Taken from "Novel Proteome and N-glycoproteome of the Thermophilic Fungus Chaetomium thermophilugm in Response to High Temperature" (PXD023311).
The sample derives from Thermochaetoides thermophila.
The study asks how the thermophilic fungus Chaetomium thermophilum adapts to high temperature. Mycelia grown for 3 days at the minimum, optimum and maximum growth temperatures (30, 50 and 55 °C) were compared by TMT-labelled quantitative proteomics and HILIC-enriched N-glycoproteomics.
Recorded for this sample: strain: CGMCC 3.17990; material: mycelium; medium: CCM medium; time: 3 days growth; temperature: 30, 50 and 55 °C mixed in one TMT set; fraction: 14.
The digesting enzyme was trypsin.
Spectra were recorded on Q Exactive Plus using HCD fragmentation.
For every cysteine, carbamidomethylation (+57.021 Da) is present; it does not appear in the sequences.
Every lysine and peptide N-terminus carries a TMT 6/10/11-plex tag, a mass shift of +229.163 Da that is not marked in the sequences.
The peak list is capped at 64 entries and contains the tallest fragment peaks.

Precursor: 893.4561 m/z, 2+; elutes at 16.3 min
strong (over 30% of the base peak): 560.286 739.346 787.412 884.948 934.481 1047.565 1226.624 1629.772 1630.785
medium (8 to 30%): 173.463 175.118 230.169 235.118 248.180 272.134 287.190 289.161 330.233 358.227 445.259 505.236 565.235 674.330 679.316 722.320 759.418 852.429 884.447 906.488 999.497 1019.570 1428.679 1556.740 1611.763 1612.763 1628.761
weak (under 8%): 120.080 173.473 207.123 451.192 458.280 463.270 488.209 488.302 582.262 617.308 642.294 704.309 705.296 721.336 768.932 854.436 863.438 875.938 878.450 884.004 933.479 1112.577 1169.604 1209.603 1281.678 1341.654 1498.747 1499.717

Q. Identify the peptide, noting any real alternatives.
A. GASDGGIFIPHSENR
Assignment confidence: confident, 99%

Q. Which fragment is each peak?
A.
y1	175.118
y2	289.161
y4	505.236
y5	642.294
y6	739.346
y7	852.429
y8	999.497
y9	1112.577
y10	1169.604
y11	1226.624
y12	1341.654
y13	1428.679
y14	1499.717
b1	287.190
b2	358.227
b3	445.259
b4	560.286
b5	617.308
b6	674.330
b7	787.412
b8	934.481
b9	1047.565
b11	1281.678
y2-NH3	272.134
y4-NH3	488.209
y6-H2O	721.336
y6-NH3	722.320
y11-NH3	1209.603
a2	330.233
a7	759.418
a8	906.488
a9	1019.570
precursor-H2O 2+	884.447
precursor-NH3 2+	884.948
int. PH-CO	207.123
int. PH	235.118
int. PHSE	451.192
int. PHSEN	565.235
imm. F	120.080
cleaved tag	230.169

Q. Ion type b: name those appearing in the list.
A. b1, b2, b3, b4, b5, b6, b7, b8, b9 and b11.

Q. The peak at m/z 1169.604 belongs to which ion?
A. You are looking at y10 at m/z 1169.604, which corresponds to the last 10 residues (GIFIPHSENR), charge 1+.